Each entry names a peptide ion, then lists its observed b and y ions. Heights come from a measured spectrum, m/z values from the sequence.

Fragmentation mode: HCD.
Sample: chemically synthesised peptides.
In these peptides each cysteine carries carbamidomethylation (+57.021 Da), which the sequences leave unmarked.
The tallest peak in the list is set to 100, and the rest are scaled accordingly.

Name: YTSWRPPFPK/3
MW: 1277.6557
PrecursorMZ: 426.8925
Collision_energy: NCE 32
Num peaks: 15
147.113 28 y1
244.166 100 y2
265.118 8 b2
371.224 3 y6^2
391.234 3 y3
396.195 2 b6^2
464.264 8 y7^2
488.287 3 y4
507.780 28 y8^2
558.303 19 y9^2
585.340 19 y5
694.331 2 b5
741.441 10 y6
927.520 12 y7
1014.552 3 y8

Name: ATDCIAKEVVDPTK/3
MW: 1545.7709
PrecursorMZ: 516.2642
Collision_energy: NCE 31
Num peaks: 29
147.113 20 y1
173.092 27 b2
230.624 1 y4^2
248.160 8 y2
280.158 2 y5^2
288.119 2 b3
329.692 1 y6^2
345.213 100 y3
380.687 1 b7^2
445.208 4 b8^2
448.150 3 b4
458.261 7 y8^2
460.240 17 y4
493.779 8 y9^2
494.742 1 b9^2
550.322 8 y10^2
559.309 28 y5
561.234 4 b5
630.337 26 y11^2
658.377 14 y6
687.850 92 y12^2
738.374 50 y13^2
760.366 2 b7
787.420 15 y7
889.408 10 b8
986.552 10 y9
988.477 2 b9
1099.636 2 y10
1202.572 1 b11

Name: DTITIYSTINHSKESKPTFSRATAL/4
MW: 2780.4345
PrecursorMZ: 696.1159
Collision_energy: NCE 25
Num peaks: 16
132.102 10 y1
217.082 17 b2
330.166 7 b3
431.214 14 b4
482.267 11 y9^2
639.330 7 b17^3
654.351 6 y12^2
663.357 8 y18^3
692.367 32 y19^3
746.722 99 y20^3
784.417 43 y21^3
818.099 100 y22^3
855.794 26 y23^3
887.466 7 y16^2
944.008 10 y17^2
963.526 17 y9

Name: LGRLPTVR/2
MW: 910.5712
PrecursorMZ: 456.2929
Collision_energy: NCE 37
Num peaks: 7
171.113 12 b2
175.119 100 y1
327.214 9 b3
472.288 20 y4
585.372 12 y5
638.398 8 b6
737.467 6 b7

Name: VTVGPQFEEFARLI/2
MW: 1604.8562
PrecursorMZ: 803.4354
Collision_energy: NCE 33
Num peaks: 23
132.102 1 y1
201.123 46 b2
245.186 5 y2
357.213 9 b4
401.287 18 y3
472.324 19 y4
576.806 2 y9^2
582.325 2 b6
619.393 29 y5
625.332 74 y10^2
653.843 18 y11^2
681.346 1 b12^2
703.377 11 y12^2
729.393 1 b7
748.435 42 y6
753.901 2 y13^2
877.478 68 y7
1024.546 92 y8
1152.605 20 y9
1249.658 64 y10
1306.679 100 y11
1405.747 25 y12
1506.795 3 y13

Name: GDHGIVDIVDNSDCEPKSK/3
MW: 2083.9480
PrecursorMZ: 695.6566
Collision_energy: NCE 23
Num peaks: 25
147.113 1 y1
234.145 1 y2
310.115 1 b3
374.687 1 y6^2
453.738 1 b9^2
459.293 1 y4
480.220 1 b5
511.251 1 b10^2
532.737 1 y9^2
590.251 1 y10^2
639.785 1 y11^2
669.302 2 b13^2
694.315 1 b7
696.327 100 y12^2
748.366 1 y6
803.375 1 y14^2
807.400 3 b8
863.393 1 y7
888.428 2 y16^2
906.468 1 b9
926.413 1 b17^2
950.425 1 y8
1021.495 1 b10
1064.468 1 y9
1179.495 1 y10

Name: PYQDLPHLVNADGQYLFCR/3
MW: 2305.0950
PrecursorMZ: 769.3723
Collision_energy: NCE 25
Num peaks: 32
175.119 12 y1
261.123 76 b2
335.150 17 y2
389.182 31 b3
426.206 100 b7^2
482.218 49 y3
482.748 83 b8^2
504.209 37 b4
532.282 66 b9^2
589.304 53 b10^2
595.302 42 y4
617.293 27 b5
624.822 38 b11^2
682.336 31 b12^2
710.846 17 b13^2
728.356 15 y12^2
758.365 65 y5
774.876 31 b14^2
845.412 65 y14^2
851.405 52 b7
856.407 18 b15^2
901.954 32 y15^2
912.949 17 b16^2
943.445 52 y7
959.467 39 y16^2
1023.497 96 y17^2
1058.472 36 y8
1066.499 33 b18^2
1105.028 52 y18^2
1129.510 18 y9
1243.552 46 y10
1342.621 21 y11